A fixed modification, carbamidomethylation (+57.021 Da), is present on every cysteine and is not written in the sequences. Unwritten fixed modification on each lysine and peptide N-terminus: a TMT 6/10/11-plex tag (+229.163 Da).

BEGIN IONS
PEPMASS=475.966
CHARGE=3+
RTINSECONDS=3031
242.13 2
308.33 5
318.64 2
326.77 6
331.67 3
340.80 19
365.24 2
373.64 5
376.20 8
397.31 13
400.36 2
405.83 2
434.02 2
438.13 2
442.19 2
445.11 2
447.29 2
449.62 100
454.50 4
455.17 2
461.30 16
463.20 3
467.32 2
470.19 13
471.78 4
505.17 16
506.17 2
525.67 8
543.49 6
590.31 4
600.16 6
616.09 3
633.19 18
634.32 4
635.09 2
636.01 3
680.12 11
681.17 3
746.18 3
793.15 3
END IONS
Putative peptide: VITHLQEK 98%
Modified residues: only the fixed ones
Molecular formula: C59[13C]8H114N14[15N]2O17
Share of listed intensity explained: 44%
Bond coverage: 4 of 7
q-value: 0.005
Taxon: Mus musculus
Explained peaks:
m/z 340.80: b4++
m/z 373.64: y4++
m/z 376.20: y1
m/z 397.31: b5++
m/z 461.30: b6++
m/z 470.19: precursor-H2O+++
m/z 505.17: y2
m/z 506.17: y2 iso1
m/z 525.67: b7++
m/z 633.19: y3
m/z 634.32: y3 iso1
m/z 680.12: b4
m/z 681.17: b4 iso1
m/z 746.18: y4

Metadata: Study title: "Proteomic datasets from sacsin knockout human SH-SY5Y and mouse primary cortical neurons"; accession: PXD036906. Origin (species): Mus musculus. Proteins were subjected to digestion with trypsin. The fragments were produced by CID. Fragment masses are of low resolution, good to about 0.5 m/z.